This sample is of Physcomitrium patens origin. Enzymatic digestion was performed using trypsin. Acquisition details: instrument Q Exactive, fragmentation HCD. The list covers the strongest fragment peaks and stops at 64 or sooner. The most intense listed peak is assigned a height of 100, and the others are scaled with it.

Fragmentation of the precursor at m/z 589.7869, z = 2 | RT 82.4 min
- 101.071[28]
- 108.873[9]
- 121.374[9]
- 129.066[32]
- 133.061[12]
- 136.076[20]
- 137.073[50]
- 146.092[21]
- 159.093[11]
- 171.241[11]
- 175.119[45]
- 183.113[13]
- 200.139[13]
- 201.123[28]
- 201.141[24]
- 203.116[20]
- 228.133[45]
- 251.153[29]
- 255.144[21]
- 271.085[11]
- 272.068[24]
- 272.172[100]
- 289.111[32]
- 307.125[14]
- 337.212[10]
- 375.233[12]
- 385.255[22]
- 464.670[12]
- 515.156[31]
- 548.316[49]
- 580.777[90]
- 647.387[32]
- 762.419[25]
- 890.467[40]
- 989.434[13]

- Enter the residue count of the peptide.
  It contains 9 residues.

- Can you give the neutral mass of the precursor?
  Using (m/z − 1.00728) × 2, the mass is 1177.559 Da.

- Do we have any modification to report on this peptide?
  Yes (carbamidomethylation on C2).

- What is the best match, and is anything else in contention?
  1. QC[Carbamidomethyl]QDVYIPR | secure

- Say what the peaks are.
  101.071 [a1], 136.076 [immonium Y], 175.119 [y1], 255.144 [y2-NH3], 271.085 [b2-H2O], 272.068 [b2-NH3], 272.172 [y2], 385.255 [y3], 515.156 [b4-NH3], 548.316 [y4], 580.777 [parent-H2O++], 647.387 [y5], 762.419 [y6], 890.467 [y7]